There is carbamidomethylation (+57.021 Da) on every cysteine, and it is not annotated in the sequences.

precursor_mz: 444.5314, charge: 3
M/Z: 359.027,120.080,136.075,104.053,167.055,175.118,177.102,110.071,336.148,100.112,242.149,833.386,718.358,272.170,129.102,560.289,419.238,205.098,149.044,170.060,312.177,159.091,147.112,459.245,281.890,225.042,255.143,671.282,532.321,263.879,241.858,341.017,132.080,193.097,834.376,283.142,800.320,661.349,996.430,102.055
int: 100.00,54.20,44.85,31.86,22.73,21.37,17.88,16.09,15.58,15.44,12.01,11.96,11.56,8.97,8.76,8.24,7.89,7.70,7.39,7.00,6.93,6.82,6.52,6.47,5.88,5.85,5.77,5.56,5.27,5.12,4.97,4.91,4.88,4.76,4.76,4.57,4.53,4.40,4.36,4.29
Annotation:
- y1 +R, 175.12
- y2 +H, 312.18
- y3 +F, 459.25
- y4 +T, 560.29
- y5 +T, 661.35
- y6 +G, 718.36
- y7 +D, 833.39
- internal GF-CO, 177.10
- internal GF, 205.10
- immonium M, 104.05
- immonium H, 110.07
- immonium F, 120.08
- immonium Y, 136.08
Top hit: MGFYDGTTFHR
Confidence: 99%
Modified residues: none; Calculated monoisotopic mass: 1330.5765 Da; Share of listed intensity explained: 45%; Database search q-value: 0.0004; Protein: Peptidyl-prolyl cis-trans isomerase (ppiC, A0A0K2GG93); Protein positions: 58-68; Protein's organism: Nitrospira moscoviensis; Neutral mass: 1330.572 Da; Order not fixed by the main ion series: M1-Y4

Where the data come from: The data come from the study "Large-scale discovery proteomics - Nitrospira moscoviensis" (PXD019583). The material is from Nitrospira moscoviensis. Conditions of this sample: run type: fraction series; strain: M-1; genome: NZ_CP011801.1; material: cells; medium: NOB mineral salts medium with nitrite; setting: membrane bioreactor, steady state; extract: soluble protein fraction, high pH reversed-phase fractionated; fraction: high pH fraction 5. The peptides come from proteins digested with trypsin. The instrument was Q Exactive.